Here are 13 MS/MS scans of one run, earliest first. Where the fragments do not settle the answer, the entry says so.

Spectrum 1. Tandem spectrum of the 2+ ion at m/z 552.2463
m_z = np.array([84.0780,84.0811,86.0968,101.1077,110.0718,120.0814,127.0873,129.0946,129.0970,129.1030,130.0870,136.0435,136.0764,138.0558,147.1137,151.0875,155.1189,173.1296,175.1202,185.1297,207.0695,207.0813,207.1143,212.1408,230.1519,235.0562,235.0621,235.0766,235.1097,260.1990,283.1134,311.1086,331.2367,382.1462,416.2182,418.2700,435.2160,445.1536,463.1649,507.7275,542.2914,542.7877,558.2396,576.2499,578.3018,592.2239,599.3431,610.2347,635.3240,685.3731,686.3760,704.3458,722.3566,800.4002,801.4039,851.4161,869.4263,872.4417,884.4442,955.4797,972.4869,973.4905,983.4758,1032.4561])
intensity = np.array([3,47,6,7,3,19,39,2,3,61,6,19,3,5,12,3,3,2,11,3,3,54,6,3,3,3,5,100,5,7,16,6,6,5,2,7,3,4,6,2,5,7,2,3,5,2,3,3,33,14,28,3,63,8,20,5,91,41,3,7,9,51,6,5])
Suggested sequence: AM(diox)FSGC(cam)SALK (very likely)
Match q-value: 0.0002
Peak assignments: 84.0811: imm(K-NH3), 86.0968: imm(L/I), 101.1077: imm(K), 120.0814: imm(F), 129.1030: y_1-H2O, 130.0870: y_1-NH3, 147.1137: y_1, 185.1297: internal-AL, 207.0813: a_2, 207.1143: internal-FS-CO, 235.0766: b_2, 235.1097: internal-FS, 260.1990: y_2, 283.1134: internal-M(diox)F-CO, 311.1086: internal-M(diox)F, 331.2367: y_3, 382.1462: b_3, 418.2700: y_4, 435.2160: y_8²⁺, 507.7275: y_9-H2O²⁺, 578.3018: y_5, 635.3240: y_6, 704.3458: y_7-H2O, 722.3566: y_7, 851.4161: y_8-H2O, 869.4263: y_8, 1032.4561: y_9

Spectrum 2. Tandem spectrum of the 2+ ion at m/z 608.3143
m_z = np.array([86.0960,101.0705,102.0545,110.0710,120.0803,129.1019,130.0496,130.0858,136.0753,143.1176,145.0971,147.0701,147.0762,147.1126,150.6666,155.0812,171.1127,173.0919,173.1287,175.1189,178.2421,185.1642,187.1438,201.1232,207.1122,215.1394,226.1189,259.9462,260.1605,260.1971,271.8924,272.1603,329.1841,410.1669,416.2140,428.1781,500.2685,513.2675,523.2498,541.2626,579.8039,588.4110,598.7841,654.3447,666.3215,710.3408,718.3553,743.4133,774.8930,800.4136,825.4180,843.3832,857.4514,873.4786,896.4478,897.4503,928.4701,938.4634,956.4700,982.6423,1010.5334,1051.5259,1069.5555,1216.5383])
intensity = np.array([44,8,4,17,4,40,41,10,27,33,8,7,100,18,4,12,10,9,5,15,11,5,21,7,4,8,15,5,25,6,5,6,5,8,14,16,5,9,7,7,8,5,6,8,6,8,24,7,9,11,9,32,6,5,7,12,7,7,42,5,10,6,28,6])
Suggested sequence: TKGEPGTGDIIQ (very likely)
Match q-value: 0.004; Species: Prevotella intermedia
Peak assignments: 86.0960: imm(L/I), 101.0705: imm(Q), 102.0545: imm(E), 130.0496: y_1-NH3, 147.0762: y_1, 155.0812: internal-PG, 260.1605: y_2, 416.2140: b_4, 428.1781: internal-PGTGD, 513.2675: b_5, 541.2626: internal-PGTGDI, 710.3408: b_8-H2O, 800.4136: y_8, 843.3832: b_9, 928.4701: a_10, 938.4634: b_10-H2O, 956.4700: b_10, 1069.5555: b_11

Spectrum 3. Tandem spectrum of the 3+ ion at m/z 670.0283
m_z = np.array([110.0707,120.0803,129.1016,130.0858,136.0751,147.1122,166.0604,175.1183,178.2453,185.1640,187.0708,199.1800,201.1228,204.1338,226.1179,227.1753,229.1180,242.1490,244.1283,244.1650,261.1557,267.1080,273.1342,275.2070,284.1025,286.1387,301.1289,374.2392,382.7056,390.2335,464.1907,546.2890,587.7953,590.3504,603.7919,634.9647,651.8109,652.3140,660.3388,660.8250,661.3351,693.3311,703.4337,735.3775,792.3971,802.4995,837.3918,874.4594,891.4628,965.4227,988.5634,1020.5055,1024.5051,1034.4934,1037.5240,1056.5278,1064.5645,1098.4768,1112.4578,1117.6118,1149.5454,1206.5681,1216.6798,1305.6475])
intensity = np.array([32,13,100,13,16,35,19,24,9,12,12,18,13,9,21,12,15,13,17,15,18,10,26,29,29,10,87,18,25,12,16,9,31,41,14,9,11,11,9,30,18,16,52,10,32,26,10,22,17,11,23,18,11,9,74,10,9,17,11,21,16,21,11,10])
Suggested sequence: IQEH(cam)QVVEGEVISIDKK (likely)
Peak assignments: 110.0707: imm(H), 129.1016: y_1-H2O, 130.0858: y_1-NH3, 147.1122: y_1, 242.1490: b_2, 275.2070: y_2, 286.1387: internal-VEG, 390.2335: y_3, 590.3504: y_5, 603.7919: b_10²⁺, 693.3311: b_5, 703.4337: y_6, 792.3971: b_6, 802.4995: y_7, 891.4628: b_7, 988.5634: y_9, 1020.5055: b_8, 1117.6118: y_10, 1206.5681: b_10, 1216.6798: y_11, 1305.6475: b_11

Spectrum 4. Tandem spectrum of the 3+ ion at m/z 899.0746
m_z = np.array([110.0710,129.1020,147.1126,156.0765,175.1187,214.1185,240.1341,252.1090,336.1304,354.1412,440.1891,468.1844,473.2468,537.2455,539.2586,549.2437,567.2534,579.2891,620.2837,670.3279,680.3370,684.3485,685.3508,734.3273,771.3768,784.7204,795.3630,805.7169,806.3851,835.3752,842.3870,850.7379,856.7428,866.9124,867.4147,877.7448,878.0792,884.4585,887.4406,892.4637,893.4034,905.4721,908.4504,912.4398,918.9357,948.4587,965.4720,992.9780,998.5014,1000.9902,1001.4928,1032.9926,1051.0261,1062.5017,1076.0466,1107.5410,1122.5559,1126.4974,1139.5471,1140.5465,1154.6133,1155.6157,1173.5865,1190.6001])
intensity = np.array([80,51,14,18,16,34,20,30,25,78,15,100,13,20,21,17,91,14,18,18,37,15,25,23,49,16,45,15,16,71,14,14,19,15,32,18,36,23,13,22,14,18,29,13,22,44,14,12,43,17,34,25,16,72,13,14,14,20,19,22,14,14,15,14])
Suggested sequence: TDHNVIDIM(ox)EEQKNITNM(diox)GGTMR (long shot); TDHNVIDIM(ox)EEQKNITNMGGTM(diox)R (long shot)
These differ only in where the modification sits.
Peak assignments for the leading candidate: 110.0710: imm(H), 175.1187: y_1, 336.1304: b_3-H2O, 354.1412: b_3, 440.1891: a_4, 468.1844: b_4, 539.2586: a_5, 549.2437: b_5-H2O, 567.2534: b_5, 680.3370: b_6, 795.3630: b_7, 842.3870: b_14²⁺, 877.7448: precursor-CH4SO³⁺, 878.0792: precursor-CH4SO³⁺+i, 893.4034: precursor-NH3³⁺, 908.4504: b_8, 1126.4974: y_10

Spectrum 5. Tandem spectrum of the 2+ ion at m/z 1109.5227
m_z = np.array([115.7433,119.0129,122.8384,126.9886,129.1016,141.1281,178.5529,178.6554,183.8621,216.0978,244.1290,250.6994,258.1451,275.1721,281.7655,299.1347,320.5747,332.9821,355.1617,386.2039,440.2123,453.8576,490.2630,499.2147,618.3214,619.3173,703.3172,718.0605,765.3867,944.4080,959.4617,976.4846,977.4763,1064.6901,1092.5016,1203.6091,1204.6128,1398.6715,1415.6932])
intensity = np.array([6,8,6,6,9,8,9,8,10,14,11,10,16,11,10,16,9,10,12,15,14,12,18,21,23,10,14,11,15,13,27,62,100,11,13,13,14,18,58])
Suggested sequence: AATEGSATNPN(deam)NLPNFGASQQK (toss-up); AATEGSATNPNN(deam)LPNFGASQQK (long shot); AATEGSATNPNNLPN(deam)FGASQQK (long shot)
These differ only in where the modification sits.
Peak assignments for the leading candidate: 129.1016: y_1-H2O, 216.0978: internal-TN, 244.1290: b_3, 258.1451: y_2-NH3, 275.1721: y_2, 355.1617: b_4-H2O, 386.2039: y_3-NH3, 440.2123: internal-PN(deam)NL, 490.2630: y_4, 499.2147: b_6-H2O, 618.3214: y_6, 765.3867: y_7, 959.4617: y_9-NH3, 976.4846: y_9, 1203.6091: y_11, 1204.6128: y_11+i, 1398.6715: y_13-NH3, 1415.6932: y_13

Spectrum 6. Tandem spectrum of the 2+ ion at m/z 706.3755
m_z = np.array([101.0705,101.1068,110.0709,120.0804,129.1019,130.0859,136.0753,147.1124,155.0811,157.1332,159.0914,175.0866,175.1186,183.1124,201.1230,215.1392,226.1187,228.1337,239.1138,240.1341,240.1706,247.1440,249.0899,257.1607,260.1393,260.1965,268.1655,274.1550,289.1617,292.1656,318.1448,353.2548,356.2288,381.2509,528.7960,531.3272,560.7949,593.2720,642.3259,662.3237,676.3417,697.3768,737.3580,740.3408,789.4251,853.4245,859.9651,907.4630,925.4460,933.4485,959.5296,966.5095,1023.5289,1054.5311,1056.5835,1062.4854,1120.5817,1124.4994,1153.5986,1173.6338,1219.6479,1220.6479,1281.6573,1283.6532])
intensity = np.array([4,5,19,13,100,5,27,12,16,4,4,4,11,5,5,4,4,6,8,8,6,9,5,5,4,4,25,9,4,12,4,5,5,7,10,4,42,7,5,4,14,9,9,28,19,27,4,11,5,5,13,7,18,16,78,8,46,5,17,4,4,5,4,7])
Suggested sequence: KYPGIIFQM(ox)E(me)R (very likely)
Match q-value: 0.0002
Peak assignments: 101.0705: imm(Q), 101.1068: a_1, 120.0804: imm(F), 136.0753: imm(Y), 175.1186: y_1, 268.1655: internal-PGI, 274.1550: b_2-H2O, 292.1656: b_2, 318.1448: internal-YPG, 381.2509: internal-PGII, 528.7960: y_9-CH4SO²⁺, 560.7949: y_9²⁺, 593.2720: y_4, 642.3259: y_10²⁺, 676.3417: y_5-CH4SO, 740.3408: y_5, 789.4251: y_6-CH4SO, 853.4245: y_6, 959.5296: y_8-CH4SO, 966.5095: y_7, 1023.5289: y_8, 1056.5835: y_9-CH4SO, 1120.5817: y_9, 1173.6338: b_10-CH4SO, 1219.6479: y_10-CH4SO, 1220.6479: y_10-CH4SO+i, 1283.6532: y_10

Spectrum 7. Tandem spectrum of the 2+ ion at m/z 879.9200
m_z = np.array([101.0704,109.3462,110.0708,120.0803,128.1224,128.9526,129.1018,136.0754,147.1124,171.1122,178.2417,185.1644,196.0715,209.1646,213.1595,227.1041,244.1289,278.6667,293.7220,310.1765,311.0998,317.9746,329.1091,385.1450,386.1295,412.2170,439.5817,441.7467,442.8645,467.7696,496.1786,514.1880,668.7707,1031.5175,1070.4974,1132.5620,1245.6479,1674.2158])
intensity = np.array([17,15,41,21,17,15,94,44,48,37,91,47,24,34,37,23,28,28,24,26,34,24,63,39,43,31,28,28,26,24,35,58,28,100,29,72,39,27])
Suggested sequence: (ac)-NGDGQITPADKYFYK (very likely)
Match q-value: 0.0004
Peak assignments: 101.0704: imm(Q), 120.0803: imm(F), 129.1018: y_1-H2O, 136.0754: imm(Y), 147.1124: y_1, 196.0715: b_2-H2O, 244.1289: internal-DK, 310.1765: y_2, 311.0998: b_3-H2O, 329.1091: b_3, 386.1295: b_4, 412.2170: internal-PADK, 496.1786: b_5-H2O, 514.1880: b_5, 1031.5175: y_8, 1132.5620: y_9, 1245.6479: y_10

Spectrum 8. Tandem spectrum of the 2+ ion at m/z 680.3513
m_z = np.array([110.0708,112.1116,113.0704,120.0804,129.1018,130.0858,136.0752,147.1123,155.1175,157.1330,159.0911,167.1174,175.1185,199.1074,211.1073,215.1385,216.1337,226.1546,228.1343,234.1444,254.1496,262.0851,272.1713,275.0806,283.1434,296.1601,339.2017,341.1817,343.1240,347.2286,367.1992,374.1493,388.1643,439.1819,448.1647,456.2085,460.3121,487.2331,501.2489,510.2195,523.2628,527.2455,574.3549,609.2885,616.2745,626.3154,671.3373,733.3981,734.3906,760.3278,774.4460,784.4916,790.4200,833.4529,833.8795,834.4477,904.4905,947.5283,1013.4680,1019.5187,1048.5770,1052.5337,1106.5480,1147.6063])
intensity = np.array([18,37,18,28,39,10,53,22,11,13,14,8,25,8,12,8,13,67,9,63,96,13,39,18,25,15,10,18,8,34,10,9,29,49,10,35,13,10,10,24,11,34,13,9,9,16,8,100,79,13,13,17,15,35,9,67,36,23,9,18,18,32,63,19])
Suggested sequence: (+26)-LNSDAVC(cam)NIISK (very likely)
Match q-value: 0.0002
Peak assignments: 112.1116: a_1, 129.1018: y_1-H2O, 130.0858: y_1-NH3, 147.1123: y_1, 216.1337: y_2-H2O, 226.1546: a_2, 228.1343: internal-NI, 234.1444: y_2, 254.1496: b_2, 275.0806: internal-C(cam)N, 341.1817: b_3, 347.2286: y_3, 374.1493: internal-VC(cam)N, 388.1643: internal-C(cam)NI, 439.1819: b_4-NH3, 456.2085: b_4, 460.3121: y_4, 487.2331: internal-VC(cam)NI, 501.2489: internal-C(cam)NII, 510.2195: b_5-NH3, 527.2455: b_5, 574.3549: y_5, 609.2885: b_6-NH3, 626.3154: b_6, 734.3906: y_6, 833.4529: y_7, 904.4905: y_8, 1013.4680: b_9, 1019.5187: y_9, 1106.5480: y_10

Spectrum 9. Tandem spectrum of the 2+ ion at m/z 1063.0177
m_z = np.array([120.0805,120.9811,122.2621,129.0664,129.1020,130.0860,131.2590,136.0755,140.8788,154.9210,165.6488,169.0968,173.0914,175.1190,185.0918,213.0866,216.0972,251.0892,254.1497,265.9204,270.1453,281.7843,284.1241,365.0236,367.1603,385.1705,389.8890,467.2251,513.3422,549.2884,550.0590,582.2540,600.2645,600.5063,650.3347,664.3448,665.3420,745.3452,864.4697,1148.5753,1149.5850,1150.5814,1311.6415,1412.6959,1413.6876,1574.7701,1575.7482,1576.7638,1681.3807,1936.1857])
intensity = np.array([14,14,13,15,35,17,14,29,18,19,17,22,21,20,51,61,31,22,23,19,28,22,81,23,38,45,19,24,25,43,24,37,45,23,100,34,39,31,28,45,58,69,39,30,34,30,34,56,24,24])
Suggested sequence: DPATNTLTFDNATITTTAEK (very likely)
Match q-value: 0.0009
Peak assignments: 120.0805: imm(F), 129.1020: y_1-H2O, 130.0860: y_1-NH3, 169.0968: internal-PA, 173.0914: internal-AT, 185.0918: a_2, 213.0866: b_2, 216.0972: internal-TN, 270.1453: internal-PAT, 284.1241: b_3, 367.1603: b_4-H2O, 385.1705: b_4, 549.2884: y_5, 582.2540: b_6-H2O, 600.2645: b_6, 650.3347: y_6, 864.4697: y_8, 1311.6415: y_12, 1412.6959: y_13, 1413.6876: y_13+i, 1576.7638: b_15

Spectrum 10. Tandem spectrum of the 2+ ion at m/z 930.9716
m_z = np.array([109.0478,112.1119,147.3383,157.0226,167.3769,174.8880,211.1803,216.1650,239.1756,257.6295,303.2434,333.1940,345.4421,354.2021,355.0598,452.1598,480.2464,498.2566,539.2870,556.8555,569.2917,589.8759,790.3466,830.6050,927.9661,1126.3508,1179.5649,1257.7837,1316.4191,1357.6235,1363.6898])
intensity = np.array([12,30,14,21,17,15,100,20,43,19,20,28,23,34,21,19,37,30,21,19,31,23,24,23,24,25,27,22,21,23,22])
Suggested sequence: (+26)-VLDSGAIDQSNSLTTWK (toss-up)
Peak assignments: 211.1803: a_2, 239.1756: b_2, 333.1940: y_2, 354.2021: b_3, 480.2464: b_5-H2O, 498.2566: b_5, 569.2917: b_6, 1179.5649: y_10, 1363.6898: y_12

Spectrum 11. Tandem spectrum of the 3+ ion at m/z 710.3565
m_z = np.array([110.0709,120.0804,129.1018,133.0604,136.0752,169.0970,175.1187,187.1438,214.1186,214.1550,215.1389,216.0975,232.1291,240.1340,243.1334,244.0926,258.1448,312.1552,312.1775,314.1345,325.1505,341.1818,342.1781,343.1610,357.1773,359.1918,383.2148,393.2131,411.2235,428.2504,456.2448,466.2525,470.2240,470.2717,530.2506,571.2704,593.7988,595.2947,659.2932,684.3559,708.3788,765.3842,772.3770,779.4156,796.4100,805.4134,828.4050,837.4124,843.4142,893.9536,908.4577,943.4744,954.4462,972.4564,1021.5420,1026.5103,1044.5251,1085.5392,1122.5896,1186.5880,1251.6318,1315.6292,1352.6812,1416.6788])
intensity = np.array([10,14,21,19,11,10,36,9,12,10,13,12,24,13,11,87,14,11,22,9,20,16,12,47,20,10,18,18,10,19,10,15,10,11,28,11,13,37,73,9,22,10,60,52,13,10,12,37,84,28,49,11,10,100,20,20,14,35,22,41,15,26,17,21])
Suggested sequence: VNQ(deam)IGSLTETLEAIEM(ox)AHR (likely); VN(deam)QIGSLTETLEAIEM(ox)AHR (long shot)
These differ only in where the modification sits.
Species: Prevotella intermedia
Peak assignments for the leading candidate: 110.0709: imm(H), 175.1187: y_1, 187.1438: internal-LT-CO, 214.1186: b_2, 215.1389: internal-LT, 216.0975: internal-NQ(deam)-CO, 240.1340: internal-IGS-H2O, 243.1334: internal-Q(deam)I, 244.0926: internal-NQ(deam), 258.1448: internal-IGS, 312.1775: y_2, 325.1505: b_3-H2O, 343.1610: b_3, 357.1773: internal-NQ(deam)I, 359.1918: internal-GSLT, 383.2148: y_3, 428.2504: a_4, 456.2448: b_4, 466.2525: y_4-CH4SO, 530.2506: y_4, 593.7988: y_10²⁺, 595.2947: y_5-CH4SO, 659.2932: y_5, 708.3788: y_6-CH4SO, 765.3842: y_13²⁺, 772.3770: y_6, 779.4156: y_7-CH4SO, 805.4134: y_15-CH4SO²⁺, 828.4050: y_15-H2O²⁺, 837.4124: y_15²⁺, 843.4142: y_7, 893.9536: y_16²⁺, 908.4577: y_8-CH4SO, 943.4744: b_9, 954.4462: y_8-H2O, 972.4564: y_8, 1021.5420: y_9-CH4SO, 1026.5103: b_10-H2O, 1044.5251: b_10, 1085.5392: y_9, 1122.5896: y_10-CH4SO, 1186.5880: y_10, 1251.6318: y_11-CH4SO, 1315.6292: y_11, 1352.6812: y_12-CH4SO, 1416.6788: y_12

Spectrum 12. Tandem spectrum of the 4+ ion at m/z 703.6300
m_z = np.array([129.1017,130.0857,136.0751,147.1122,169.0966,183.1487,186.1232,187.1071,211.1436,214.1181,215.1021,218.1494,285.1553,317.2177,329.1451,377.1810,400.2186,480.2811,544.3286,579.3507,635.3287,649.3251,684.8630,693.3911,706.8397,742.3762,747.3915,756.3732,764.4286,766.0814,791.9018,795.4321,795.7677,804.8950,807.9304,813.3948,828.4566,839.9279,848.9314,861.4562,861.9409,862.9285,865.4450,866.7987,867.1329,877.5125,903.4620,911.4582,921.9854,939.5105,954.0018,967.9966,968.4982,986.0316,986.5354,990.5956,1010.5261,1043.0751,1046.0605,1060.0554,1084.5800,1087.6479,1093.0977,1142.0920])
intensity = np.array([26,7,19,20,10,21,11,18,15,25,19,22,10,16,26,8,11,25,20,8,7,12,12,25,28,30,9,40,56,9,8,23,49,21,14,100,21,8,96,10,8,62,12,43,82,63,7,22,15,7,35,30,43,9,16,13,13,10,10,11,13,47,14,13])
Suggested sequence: GGVDVAQTLKLDYINVPILANVYVAK, carrying a calcium ion in place of two protons (+37.947 Da) at an undetermined site (very likely)
Peak assignments: 129.1017: y_1-H2O, 130.0857: y_1-NH3, 136.0751: imm(Y), 147.1122: y_1, 183.1487: internal-PI-CO, 186.1232: a_3, 187.1071: internal-VD-CO, 211.1436: internal-PI, 214.1181: b_3, 215.1021: internal-VD, 218.1494: y_2, 285.1553: internal-ANV, 317.2177: y_3, 329.1451: b_4, 377.1810: internal-NVY, 400.2186: internal-VAQT, 480.2811: y_4, 544.3286: y_10²⁺, 579.3507: y_5, 693.3911: y_6, 756.3732: b_14²⁺, 764.4286: y_7, 795.4321: y_21³⁺, 795.7677: y_21³⁺+i, 813.3948: b_15²⁺, 828.4566: y_22³⁺, 862.9285: b_16²⁺, 865.4450: y_15²⁺, 866.7987: y_23³⁺, 867.1329: y_23³⁺+i, 877.5125: y_8, 911.4582: b_17²⁺, 921.9854: y_16²⁺, 967.9966: b_18²⁺, 968.4982: b_18²⁺+i, 986.0316: y_17²⁺, 986.5354: y_17²⁺+i, 990.5956: y_9, 1060.0554: b_20²⁺, 1084.5800: y_19-NH3²⁺, 1087.6479: y_10, 1093.0977: y_19²⁺

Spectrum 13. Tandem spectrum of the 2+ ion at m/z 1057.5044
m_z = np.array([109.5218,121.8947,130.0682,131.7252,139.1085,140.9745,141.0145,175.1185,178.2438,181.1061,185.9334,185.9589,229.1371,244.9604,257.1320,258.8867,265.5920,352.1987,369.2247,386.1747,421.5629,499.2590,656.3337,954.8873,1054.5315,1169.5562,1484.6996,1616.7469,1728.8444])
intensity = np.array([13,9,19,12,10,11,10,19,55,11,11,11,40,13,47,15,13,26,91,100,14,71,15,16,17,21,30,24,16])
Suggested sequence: (+26)-VMELMDTVDEWIQEPPR (very likely)
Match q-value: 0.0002; Species: Prevotella intermedia
Peak assignments: 175.1185: y_1, 229.1371: a_2, 257.1320: b_2, 352.1987: y_3-NH3, 369.2247: y_3, 386.1747: b_3, 499.2590: b_4, 1054.5315: y_8, 1169.5562: y_9, 1484.6996: y_12, 1616.7469: b_13

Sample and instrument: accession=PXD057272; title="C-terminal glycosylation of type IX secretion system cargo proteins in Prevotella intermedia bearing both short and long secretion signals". Species of origin: Prevotella intermedia ATCC 25611 = DSM 20706. Experimental condition: strain: ATCC 25611; medium: brain-heart infusion and tryptic soy broth with hemin, vitamin K and cysteine; time: 24 h growth. The digesting enzyme was trypsin. Note that the instrument was Orbitrap Fusion Lumos.